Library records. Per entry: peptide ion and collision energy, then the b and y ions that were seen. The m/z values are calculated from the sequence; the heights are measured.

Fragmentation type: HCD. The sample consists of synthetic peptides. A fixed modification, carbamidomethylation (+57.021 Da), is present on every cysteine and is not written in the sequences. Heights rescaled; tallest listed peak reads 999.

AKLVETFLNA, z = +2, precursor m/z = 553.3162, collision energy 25
200.1394 200 b2
204.0979 999 y2
313.2234 90 b3
317.1819 200 y3
395.2289 60 b7^2
412.2918 460 b4
451.7709 130 b8^2
464.2504 100 y4
508.7924 140 b9^2
541.3344 290 b5
565.2980 100 y5
642.3821 200 b6
694.3406 100 y6
789.4505 669 b7
793.4091 20 y7
902.5346 809 b8
906.4931 30 y8
1016.5775 90 b9

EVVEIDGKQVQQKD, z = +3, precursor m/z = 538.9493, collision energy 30
134.0448 100 y1
229.1183 749 b2
262.1397 190 y2
328.1867 30 b3
390.1983 110 y3
437.2431 30 y7^2
457.2293 90 b4
465.7538 410 y8^2
518.2569 90 y4
523.2673 849 y9^2
579.8093 999 y10^2
617.3253 100 y5
644.3306 969 y11^2
685.3403 90 b6
693.8648 919 y12^2
743.3990 40 y13^2
745.3839 110 y6
930.5003 90 y8
1045.5272 140 y9
1158.6113 20 y10

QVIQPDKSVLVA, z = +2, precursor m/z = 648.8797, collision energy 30
189.1234 999 y2
228.1343 437 b2
302.2074 94 y3
341.2183 843 b3
414.7449 31 y8^2
448.7455 125 b8^2
469.2769 531 b4
498.2797 219 b9^2
554.8217 156 b10^2
604.3559 31 b11^2
616.4028 62 y6
681.3566 62 b6
809.4516 31 b7
828.4825 937 y8
896.4836 187 b8
956.5411 94 y9
995.5520 718 b9
1108.6361 843 b10